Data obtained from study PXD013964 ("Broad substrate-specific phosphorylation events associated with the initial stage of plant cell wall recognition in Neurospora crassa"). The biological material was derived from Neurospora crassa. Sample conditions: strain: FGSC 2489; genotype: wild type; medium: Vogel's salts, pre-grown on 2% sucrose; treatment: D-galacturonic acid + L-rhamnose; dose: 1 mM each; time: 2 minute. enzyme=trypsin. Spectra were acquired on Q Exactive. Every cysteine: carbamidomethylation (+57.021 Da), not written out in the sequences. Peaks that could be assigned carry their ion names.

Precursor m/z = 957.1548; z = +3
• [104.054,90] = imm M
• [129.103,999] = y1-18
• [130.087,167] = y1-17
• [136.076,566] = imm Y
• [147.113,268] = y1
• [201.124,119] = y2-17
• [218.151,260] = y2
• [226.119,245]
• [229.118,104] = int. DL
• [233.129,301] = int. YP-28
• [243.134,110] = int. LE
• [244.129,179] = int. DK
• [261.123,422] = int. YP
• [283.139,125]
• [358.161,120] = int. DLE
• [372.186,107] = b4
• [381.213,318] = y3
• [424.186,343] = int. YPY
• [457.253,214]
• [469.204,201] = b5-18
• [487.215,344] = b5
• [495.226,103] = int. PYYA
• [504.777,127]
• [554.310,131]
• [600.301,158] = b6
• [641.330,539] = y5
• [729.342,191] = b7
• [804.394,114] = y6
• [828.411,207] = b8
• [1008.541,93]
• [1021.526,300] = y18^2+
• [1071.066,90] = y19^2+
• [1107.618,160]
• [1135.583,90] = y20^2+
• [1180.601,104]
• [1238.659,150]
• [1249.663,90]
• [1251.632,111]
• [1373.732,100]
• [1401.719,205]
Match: AGDKDLEVPVAVRPTSEAVMYPYYAK
P(correct): 0.90
PTMs: none
Molecular formula: C130H201N31O40S
Monoisotopic mass: 2868.4368 Da
Intensity explained: 79%
Cleavages seen: 10 of 25
Organism: Neurospora crassa
Order not fixed by the main ion series: A1-K4, P9-M20, P22-Y23